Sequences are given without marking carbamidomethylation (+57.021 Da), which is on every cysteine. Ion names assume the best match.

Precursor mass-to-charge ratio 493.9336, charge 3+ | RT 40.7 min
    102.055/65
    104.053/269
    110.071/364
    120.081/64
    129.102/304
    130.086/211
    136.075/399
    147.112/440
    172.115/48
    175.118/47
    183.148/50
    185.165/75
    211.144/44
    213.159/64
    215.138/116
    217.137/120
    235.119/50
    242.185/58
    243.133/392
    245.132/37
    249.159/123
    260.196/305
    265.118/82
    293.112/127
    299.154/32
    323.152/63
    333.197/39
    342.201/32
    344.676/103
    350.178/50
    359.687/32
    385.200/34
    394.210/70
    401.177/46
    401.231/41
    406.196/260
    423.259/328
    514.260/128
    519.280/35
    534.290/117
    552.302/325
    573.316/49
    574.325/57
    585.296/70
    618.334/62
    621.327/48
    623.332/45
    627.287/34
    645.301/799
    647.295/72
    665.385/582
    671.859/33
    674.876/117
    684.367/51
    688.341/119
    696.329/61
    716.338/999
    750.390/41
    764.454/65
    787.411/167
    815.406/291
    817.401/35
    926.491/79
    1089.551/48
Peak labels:
| m/z | ion |
|---|---|
| 102.055 | Imm-E |
| 104.053 | Imm-M |
| 129.102 | y(1)-18 |
| 130.086 | y(1)-17 |
| 136.075 | Imm-Y |
| 147.112 | y(1) |
| 185.165 | int. VL-28 |
| 213.159 | int. VL |
| 215.138 | int. LE-28 |
| 217.137 | a(2) |
| 242.185 | y(2)-18 |
| 243.133 | int. LE |
| 245.132 | b(2) |
| 260.196 | y(2) |
| 265.118 | int. EY-28 |
| 293.112 | int. EY |
| 323.152 | b(5)(2+) |
| 333.197 | y(5)(2+) |
| 342.201 | int. VLE |
| 401.177 | int. RED |
| 401.231 | b(3) |
| 406.196 | int. LEY |
| 423.259 | y(3) |
| 514.260 | int. LRED |
| 519.280 | int. LEYL |
| 534.290 | y(4)-18 |
| 552.302 | y(4) |
| 618.334 | y(10)(2+) |
| 627.287 | b(5)-18 |
| 645.301 | b(5) |
| 665.385 | y(5) |
| 674.876 | y(11)(2+) |
| 688.341 | a(6) |
| 716.338 | b(6) |
| 764.454 | y(6) |
| 787.411 | a(7) |
| 815.406 | b(7) |
Possible sequences: {"MLREDAVLEYLK": 0.99}
Molecular formula: C66H110N16O20S
Bonds covered: 10 of 11
Taxon: Homo sapiens
Neutral mass: 1478.779 Da

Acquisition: Organism of origin: Homo sapiens. Sample details: run type: fraction series; strain: HCCLM3; material: cells; health: hepatocellular carcinoma; method: Q Exactive, data-dependent LC-MS/MS. Fragmentation method: HCD.